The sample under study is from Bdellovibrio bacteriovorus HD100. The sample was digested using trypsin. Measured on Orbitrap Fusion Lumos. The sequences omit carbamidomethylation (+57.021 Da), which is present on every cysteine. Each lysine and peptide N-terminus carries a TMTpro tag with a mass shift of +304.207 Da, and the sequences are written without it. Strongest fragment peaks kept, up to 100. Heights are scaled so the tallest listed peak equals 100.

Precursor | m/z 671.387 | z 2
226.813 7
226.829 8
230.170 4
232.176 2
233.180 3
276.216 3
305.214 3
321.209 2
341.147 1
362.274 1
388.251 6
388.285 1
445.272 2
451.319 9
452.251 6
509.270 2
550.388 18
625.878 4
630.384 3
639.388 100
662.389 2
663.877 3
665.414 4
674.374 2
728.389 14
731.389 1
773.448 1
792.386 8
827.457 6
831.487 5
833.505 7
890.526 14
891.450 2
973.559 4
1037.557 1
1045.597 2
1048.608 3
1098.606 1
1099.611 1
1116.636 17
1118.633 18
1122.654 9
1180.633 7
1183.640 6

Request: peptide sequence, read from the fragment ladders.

Precursor m/z 671.387 at 2+ works out to 1340.759 Da neutral mass.

y series, reading in from the C-terminus, initial value water plus a proton (19.018):
y1 451.319: +432.301 = K(+304.21)
y2 550.388: +99.069 = V
y3 665.414: +115.026 = D
y5 833.505: +168.091 = possibly A + P (order not shown)
y6 890.526: +57.021 = G
Mass difference, last y ion to MH+: 451.24 = M(+15.99) with the terminal +304.21

b ladder (N-terminus first), start = proton (1.007):
b1 452.251: +451.244 = M(+15.99) with the terminal +304.21
b2 509.270: +57.019 = G
b? 792.386: +283.116 = possibly P + W (order not shown)
b? 891.450: +99.064 = V
(MH+ - H2O) less the final b ion: 432.31 = K(+304.21)

These singly charged ions give only part of the sequence: M[+15.9949]G[168.091]DVK.

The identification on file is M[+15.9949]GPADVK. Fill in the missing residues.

- PA: calculated 168.090, observed 168.091
Total: 1340.762 Da calculated, 1340.759 Da from the precursor.

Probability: 0.99
Peak assignments: 305.21 (tag ion), 341.15 (int(GPAD)), 445.27 (b2-CH4SO+), 451.32 (y1+), 452.25 (b1+), 509.27 (b2+), 550.39 (y2+), 639.39 (precursor-CH4SO++), 662.39 (precursor-H2O++), 665.41 (y3+), 728.39 (b5-CH4SO+), 792.39 (b5+), 827.46 (b6-CH4SO+), 833.51 (y5+), 890.53 (y6+), 891.45 (b6+)